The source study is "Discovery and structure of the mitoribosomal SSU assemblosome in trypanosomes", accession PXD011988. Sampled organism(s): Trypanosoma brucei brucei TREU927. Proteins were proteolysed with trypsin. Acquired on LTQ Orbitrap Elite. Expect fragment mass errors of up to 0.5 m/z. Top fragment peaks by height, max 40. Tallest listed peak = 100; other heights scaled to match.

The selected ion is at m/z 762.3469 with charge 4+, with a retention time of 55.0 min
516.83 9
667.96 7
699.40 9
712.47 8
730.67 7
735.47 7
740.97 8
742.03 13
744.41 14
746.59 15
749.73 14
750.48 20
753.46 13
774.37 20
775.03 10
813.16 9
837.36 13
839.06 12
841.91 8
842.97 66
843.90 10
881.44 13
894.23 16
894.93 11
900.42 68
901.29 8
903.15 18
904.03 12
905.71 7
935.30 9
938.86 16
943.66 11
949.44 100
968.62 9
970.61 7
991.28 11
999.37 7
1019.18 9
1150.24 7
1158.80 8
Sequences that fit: no reliable match
Observed mass: 3045.358 Da